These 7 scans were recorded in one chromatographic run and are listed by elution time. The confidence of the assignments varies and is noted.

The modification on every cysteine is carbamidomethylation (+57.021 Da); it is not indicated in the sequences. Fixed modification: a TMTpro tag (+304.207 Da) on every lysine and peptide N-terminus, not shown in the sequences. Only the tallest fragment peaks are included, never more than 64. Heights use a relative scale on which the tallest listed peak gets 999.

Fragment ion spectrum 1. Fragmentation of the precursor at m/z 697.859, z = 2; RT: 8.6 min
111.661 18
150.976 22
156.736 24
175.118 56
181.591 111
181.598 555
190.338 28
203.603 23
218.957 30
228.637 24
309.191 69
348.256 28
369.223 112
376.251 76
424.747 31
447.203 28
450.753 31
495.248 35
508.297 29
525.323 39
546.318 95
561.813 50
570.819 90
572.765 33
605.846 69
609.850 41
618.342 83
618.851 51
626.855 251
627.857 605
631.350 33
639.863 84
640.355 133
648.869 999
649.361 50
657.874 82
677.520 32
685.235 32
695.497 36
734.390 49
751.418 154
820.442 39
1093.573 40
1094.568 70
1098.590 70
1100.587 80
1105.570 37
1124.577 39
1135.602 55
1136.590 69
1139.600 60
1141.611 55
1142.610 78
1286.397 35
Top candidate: ATS[Phospho]PERPPR (probable, 95%)
Fragment matches:
111.661 18 ?
150.976 22 ?
156.736 24 ?
175.118 56 y1
181.591 111 ?
181.598 555 ?
190.338 28 ?
203.603 23 ?
218.957 30 ?
228.637 24 ?
309.191 69 ?
348.256 28 a1
369.223 112 y3
376.251 76 b1
424.747 31 ?
447.203 28 ?
450.753 31 ?
495.248 35 ?
508.297 29 y4-17
525.323 39 y4
546.318 95 b3-98
561.813 50 b8-98^2
570.819 90 ?
572.765 33 ?
605.846 69 ?
609.850 41 ?
618.342 83 ?
618.851 51 ?
626.855 251 ?
627.857 605 ?
631.350 33 ?
639.863 84 ?
640.355 133 ?
648.869 999 precursor-98^2
649.361 50 ?
657.874 82 ?
677.520 32 ?
685.235 32 ?
695.497 36 ?
734.390 49 y6-17
751.418 154 y6
820.442 39 y7-98
1093.573 40 ?
1094.568 70 ?
1098.590 70 ?
1100.587 80 ?
1105.570 37 ?
1124.577 39 ?
1135.602 55 ?
1136.590 69 ?
1139.600 60 ?
1141.611 55 ?
1142.610 78 ?
1286.397 35 ?

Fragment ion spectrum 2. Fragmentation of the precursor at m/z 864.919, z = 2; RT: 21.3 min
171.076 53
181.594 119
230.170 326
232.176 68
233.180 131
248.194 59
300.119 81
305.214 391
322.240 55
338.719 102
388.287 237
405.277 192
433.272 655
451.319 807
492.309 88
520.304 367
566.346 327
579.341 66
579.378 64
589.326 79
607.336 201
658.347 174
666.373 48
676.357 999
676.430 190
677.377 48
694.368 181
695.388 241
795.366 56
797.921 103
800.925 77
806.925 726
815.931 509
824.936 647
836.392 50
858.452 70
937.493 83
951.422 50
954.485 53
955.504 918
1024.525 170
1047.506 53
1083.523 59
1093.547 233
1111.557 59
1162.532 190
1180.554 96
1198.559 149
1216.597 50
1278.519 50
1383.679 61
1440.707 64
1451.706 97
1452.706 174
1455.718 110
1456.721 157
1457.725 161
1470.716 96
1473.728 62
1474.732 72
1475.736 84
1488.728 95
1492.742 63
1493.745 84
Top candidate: QSSS[Phospho]PYEDK (secure, 99%)
Fragment matches:
171.076 53 ?
181.594 119 ?
230.170 326 ?
232.176 68 ?
233.180 131 ?
248.194 59 ?
300.119 81 ?
305.214 391 intact tag
322.240 55 ?
338.719 102 ?
388.287 237 ?
405.277 192 a1
433.272 655 b1
451.319 807 y1
492.309 88 a2
520.304 367 b2
566.346 327 y2
579.341 66 a3
579.378 64 ?
589.326 79 b3-18
607.336 201 b3
658.347 174 ?
666.373 48 ?
676.357 999 b4-98
676.430 190 ?
677.377 48 y3-18
694.368 181 ?
695.388 241 y3
795.366 56 ?
797.921 103 ?
800.925 77 ?
806.925 726 ?
815.931 509 precursor-98^2
824.936 647 ?
836.392 50 ?
858.452 70 y4
937.493 83 y5-18
951.422 50 ?
954.485 53 ?
955.504 918 y5
1024.525 170 y6-98
1047.506 53 ?
1083.523 59 ?
1093.547 233 ?
1111.557 59 y7-98
1162.532 190 ?
1180.554 96 ?
1198.559 149 ?
1216.597 50 ?
1278.519 50 b8
1383.679 61 ?
1440.707 64 ?
1451.706 97 ?
1452.706 174 ?
1455.718 110 ?
1456.721 157 ?
1457.725 161 ?
1470.716 96 ?
1473.728 62 ?
1474.732 72 ?
1475.736 84 ?
1488.728 95 ?
1492.742 63 ?
1493.745 84 ?

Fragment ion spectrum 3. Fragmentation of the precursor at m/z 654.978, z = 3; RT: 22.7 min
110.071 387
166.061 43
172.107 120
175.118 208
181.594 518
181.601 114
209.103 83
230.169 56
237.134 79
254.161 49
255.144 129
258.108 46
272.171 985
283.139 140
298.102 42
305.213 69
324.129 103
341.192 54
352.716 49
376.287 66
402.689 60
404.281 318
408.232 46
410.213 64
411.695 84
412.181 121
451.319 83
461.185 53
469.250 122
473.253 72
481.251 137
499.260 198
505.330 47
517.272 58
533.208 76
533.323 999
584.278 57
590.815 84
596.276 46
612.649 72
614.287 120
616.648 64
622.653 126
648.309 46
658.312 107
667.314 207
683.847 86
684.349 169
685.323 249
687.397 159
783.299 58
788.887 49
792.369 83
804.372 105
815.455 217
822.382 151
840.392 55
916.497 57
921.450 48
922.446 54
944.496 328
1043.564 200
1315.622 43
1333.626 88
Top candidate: VEPGQEVHADASS[Phospho]PR (secure, 98%)
Fragment matches:
110.071 387 Imm-H
166.061 43 ?
172.107 120 ?
175.118 208 y1
181.594 518 ?
181.601 114 ?
209.103 83 internal-HA
230.169 56 ?
237.134 79 internal-VH
254.161 49 y2-18
255.144 129 y2-17
258.108 46 internal-QE
272.171 985 y2
283.139 140 internal-PGQ
298.102 42 ?
305.213 69 intact tag
324.129 103 internal-HAD
341.192 54 y3-98
352.716 49 ?
376.287 66 a1
402.689 60 ?
404.281 318 b1
408.232 46 ?
410.213 64 ?
411.695 84 y8-98^2
412.181 121 internal-EPGQ
451.319 83 ?
461.185 53 ?
469.250 122 ?
473.253 72 ?
481.251 137 ?
499.260 198 y5-98
505.330 47 a2
517.272 58 ?
533.208 76 ?
533.323 999 b2
584.278 57 ?
590.815 84 b8^2
596.276 46 ?
612.649 72 ?
614.287 120 y6-98
616.648 64 ?
622.653 126 ?
648.309 46 internal-PGQEVH
658.312 107 ?
667.314 207 ?
683.847 86 b10^2
684.349 169 ?
685.323 249 y7-98
687.397 159 b4
783.299 58 y7
788.887 49 ?
792.369 83 ?
804.372 105 ?
815.455 217 b5
822.382 151 y8-98
840.392 55 ?
916.497 57 a6
921.450 48 y9-98
922.446 54 y9-98 13C
944.496 328 b6
1043.564 200 b7
1315.622 43 ?
1333.626 88 ?

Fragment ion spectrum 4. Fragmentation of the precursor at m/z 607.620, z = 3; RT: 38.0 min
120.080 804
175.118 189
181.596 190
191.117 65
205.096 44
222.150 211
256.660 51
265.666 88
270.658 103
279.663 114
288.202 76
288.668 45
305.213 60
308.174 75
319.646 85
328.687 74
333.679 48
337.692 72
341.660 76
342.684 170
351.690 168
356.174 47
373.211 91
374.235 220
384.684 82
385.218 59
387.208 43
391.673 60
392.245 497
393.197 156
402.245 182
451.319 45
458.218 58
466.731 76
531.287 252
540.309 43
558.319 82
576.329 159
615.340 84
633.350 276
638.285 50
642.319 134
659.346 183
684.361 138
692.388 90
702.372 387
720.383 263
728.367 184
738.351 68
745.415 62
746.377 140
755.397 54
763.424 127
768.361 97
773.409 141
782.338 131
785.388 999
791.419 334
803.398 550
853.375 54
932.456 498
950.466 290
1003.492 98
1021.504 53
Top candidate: SPSGSAFGS[Phospho]QENLR (uncertain, 45%); alternatively SPSGS[Phospho]AFGSQENLR (outside chance, 30%); alternatively S[Phospho]PSGSAFGSQENLR (outside chance, 10%); alternatively SPS[Phospho]GSAFGSQENLR (outside chance, 10%)
The fragments leave the site open.
Fragment matches for the leading candidate:
120.080 804 Imm-F
175.118 189 y1
181.596 190 ?
191.117 65 ?
205.096 44 internal-FG
222.150 211 ?
256.660 51 ?
265.666 88 ?
270.658 103 ?
279.663 114 ?
288.202 76 y2
288.668 45 ?
305.213 60 intact tag
308.174 75 ?
319.646 85 ?
328.687 74 ?
333.679 48 ?
337.692 72 ?
341.660 76 ?
342.684 170 ?
351.690 168 ?
356.174 47 ?
373.211 91 ?
374.235 220 ?
384.684 82 ?
385.218 59 y3-17
387.208 43 ?
391.673 60 ?
392.245 497 b1
393.197 156 y7-98^2
402.245 182 y3
451.319 45 ?
458.218 58 ?
466.731 76 y8-98^2
531.287 252 y4
540.309 43 ?
558.319 82 b3-18
576.329 159 b3
615.340 84 b4-18
633.350 276 b4
638.285 50 ?
642.319 134 y5-17
659.346 183 y5
684.361 138 ?
692.388 90 a5
702.372 387 b5-18
720.383 263 b5
728.367 184 y6-98
738.351 68 ?
745.415 62 ?
746.377 140 ?
755.397 54 ?
763.424 127 a6
768.361 97 ?
773.409 141 b6-18
782.338 131 ?
785.388 999 y7-98
791.419 334 b6
803.398 550 ?
853.375 54 ?
932.456 498 y8-98
950.466 290 ?
1003.492 98 y9-98
1021.504 53 ?

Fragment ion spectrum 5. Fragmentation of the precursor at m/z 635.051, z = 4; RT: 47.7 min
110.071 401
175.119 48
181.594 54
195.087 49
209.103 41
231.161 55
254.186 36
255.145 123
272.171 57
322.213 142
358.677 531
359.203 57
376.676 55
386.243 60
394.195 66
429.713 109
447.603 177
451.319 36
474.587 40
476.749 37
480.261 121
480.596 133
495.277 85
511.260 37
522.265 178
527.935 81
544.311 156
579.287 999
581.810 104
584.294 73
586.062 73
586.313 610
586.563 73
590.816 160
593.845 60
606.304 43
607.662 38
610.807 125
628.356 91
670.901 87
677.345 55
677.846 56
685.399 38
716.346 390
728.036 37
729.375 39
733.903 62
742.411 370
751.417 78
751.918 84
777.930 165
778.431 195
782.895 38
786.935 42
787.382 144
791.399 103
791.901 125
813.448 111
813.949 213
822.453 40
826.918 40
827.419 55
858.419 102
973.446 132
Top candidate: RIS[Phospho]QTSQVS[Phospho]IDAAHGYSPR (favoured, 70%); alternatively RIS[Phospho]QT[Phospho]SQVSIDAAHGYSPR (outside chance, 20%); alternatively RIS[Phospho]QTS[Phospho]QVSIDAAHGYSPR (outside chance, 5%)
The fragments leave the site open.
Fragment matches for the leading candidate:
110.071 401 Imm-H
175.119 48 y1
181.594 54 ?
195.087 49 internal-HG
209.103 41 internal-AH
231.161 55 b1^2
254.186 36 ?
255.145 123 y2-17
272.171 57 y2
322.213 142 b3-98^2
358.677 531 y6^2
359.203 57 y3
376.676 55 ?
386.243 60 b4-98^2
394.195 66 y7^2
429.713 109 y8^2
447.603 177 ?
451.319 36 ?
474.587 40 ?
476.749 37 b5-18^2
480.261 121 ?
480.596 133 ?
495.277 85 ?
511.260 37 ?
522.265 178 y4
527.935 81 ?
544.311 156 b7-98^2
579.287 999 y5
581.810 104 ?
584.294 73 b7-18^2
586.062 73 ?
586.313 610 ?
586.563 73 ?
590.816 160 ?
593.845 60 b8-98^2
606.304 43 ?
607.662 38 ?
610.807 125 ?
628.356 91 ?
670.901 87 ?
677.345 55 b9-98^2
677.846 56 b9-98^2 13C
685.399 38 ?
716.346 390 y6
728.036 37 ?
729.375 39 ?
733.903 62 ?
742.411 370 ?
751.417 78 ?
751.918 84 ?
777.930 165 ?
778.431 195 ?
782.895 38 ?
786.935 42 ?
787.382 144 y7
791.399 103 b11-98^2
791.901 125 b11-98^2 13C
813.448 111 ?
813.949 213 ?
822.453 40 ?
826.918 40 b12-98^2
827.419 55 b12-98^2 13C
858.419 102 y8
973.446 132 y9

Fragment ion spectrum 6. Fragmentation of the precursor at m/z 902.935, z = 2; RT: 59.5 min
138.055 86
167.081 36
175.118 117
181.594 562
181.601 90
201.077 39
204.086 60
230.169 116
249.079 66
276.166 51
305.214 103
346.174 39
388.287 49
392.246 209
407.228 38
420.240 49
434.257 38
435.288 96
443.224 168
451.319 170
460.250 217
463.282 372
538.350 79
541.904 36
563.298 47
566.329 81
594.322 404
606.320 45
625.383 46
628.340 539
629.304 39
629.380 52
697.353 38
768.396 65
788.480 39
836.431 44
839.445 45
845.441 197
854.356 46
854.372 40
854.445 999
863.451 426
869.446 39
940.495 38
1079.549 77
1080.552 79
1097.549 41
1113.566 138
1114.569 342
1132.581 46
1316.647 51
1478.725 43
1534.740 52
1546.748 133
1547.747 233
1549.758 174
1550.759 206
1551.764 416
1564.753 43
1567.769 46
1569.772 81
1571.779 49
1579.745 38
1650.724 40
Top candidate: SAMPFTAS[Phospho]PAPSTR (probable, 95%)
Fragment matches:
138.055 86 ?
167.081 36 ?
175.118 117 y1
181.594 562 ?
181.601 90 ?
201.077 39 ?
204.086 60 ?
230.169 116 ?
249.079 66 ?
276.166 51 y2
305.214 103 intact tag
346.174 39 y3-17
388.287 49 ?
392.246 209 b1
407.228 38 ?
420.240 49 ?
434.257 38 ?
435.288 96 a2
443.224 168 y4-17
451.319 170 ?
460.250 217 y4
463.282 372 b2
538.350 79 ?
541.904 36 ?
563.298 47 ?
566.329 81 a3
594.322 404 b3
606.320 45 ?
625.383 46 ?
628.340 539 y6
629.304 39 ?
629.380 52 ?
697.353 38 ?
768.396 65 y8-98
788.480 39 ?
836.431 44 ?
839.445 45 ?
845.441 197 ?
854.356 46 ?
854.372 40 ?
854.445 999 ?
863.451 426 ?
869.446 39 y9-98
940.495 38 ?
1079.549 77 b8-98
1080.552 79 b8-98 13C
1097.549 41 ?
1113.566 138 y11-98
1114.569 342 ?
1132.581 46 ?
1316.647 51 ?
1478.725 43 ?
1534.740 52 ?
1546.748 133 ?
1547.747 233 ?
1549.758 174 ?
1550.759 206 ?
1551.764 416 ?
1564.753 43 ?
1567.769 46 ?
1569.772 81 ?
1571.779 49 ?
1579.745 38 ?
1650.724 40 ?

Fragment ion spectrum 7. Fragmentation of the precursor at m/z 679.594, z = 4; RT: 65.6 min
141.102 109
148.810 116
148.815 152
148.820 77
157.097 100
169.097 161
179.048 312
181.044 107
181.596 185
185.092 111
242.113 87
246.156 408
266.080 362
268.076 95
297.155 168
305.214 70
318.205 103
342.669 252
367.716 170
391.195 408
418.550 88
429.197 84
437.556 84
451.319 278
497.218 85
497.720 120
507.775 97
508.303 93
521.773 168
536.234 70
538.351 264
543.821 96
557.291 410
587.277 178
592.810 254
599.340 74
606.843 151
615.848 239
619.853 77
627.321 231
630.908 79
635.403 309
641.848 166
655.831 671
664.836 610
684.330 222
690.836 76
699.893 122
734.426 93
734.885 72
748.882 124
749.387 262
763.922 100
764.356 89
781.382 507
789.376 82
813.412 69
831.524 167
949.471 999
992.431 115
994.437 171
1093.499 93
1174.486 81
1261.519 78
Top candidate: RGS[Phospho]FPLAASGPAQAAPAPPPEDAR (secure, 99%)
Fragment matches:
141.102 109 internal-PA-28
148.810 116 ?
148.815 152 ?
148.820 77 ?
157.097 100 ?
169.097 161 internal-PA
179.048 312 ?
181.044 107 ?
181.596 185 ?
185.092 111 ?
242.113 87 internal-SGP
246.156 408 y2
266.080 362 ?
268.076 95 ?
297.155 168 internal-PAQ
305.214 70 intact tag
318.205 103 ?
342.669 252 y6^2
367.716 170 b4-98^2
391.195 408 y7^2
418.550 88 ?
429.197 84 ?
437.556 84 ?
451.319 278 ?
497.218 85 ?
497.720 120 ?
507.775 97 ?
508.303 93 b7-98^2
521.773 168 b6^2
536.234 70 internal-PPPED
538.351 264 ?
543.821 96 b8-98^2
557.291 410 b7^2
587.277 178 y5
592.810 254 b8^2
599.340 74 ?
606.843 151 ?
615.848 239 b10-98^2
619.853 77 ?
627.321 231 b9-18^2
630.908 79 ?
635.403 309 ?
641.848 166 ?
655.831 671 b10-18^2
664.836 610 b10^2
684.330 222 y6
690.836 76 ?
699.893 122 b12-98^2
734.426 93 b4-98
734.885 72 ?
748.882 124 b12^2
749.387 262 ?
763.922 100 b13-98^2
764.356 89 y7-17
781.382 507 y7
789.376 82 ?
813.412 69 ?
831.524 167 ?
949.471 999 y9
992.431 115 ?
994.437 171 ?
1093.499 93 ?
1174.486 81 ?
1261.519 78 ?

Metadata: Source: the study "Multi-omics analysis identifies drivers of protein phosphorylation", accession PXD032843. The sample was prepared from Mus musculus. Proteolytic enzyme: trypsin. Which fragmentation method? HCD.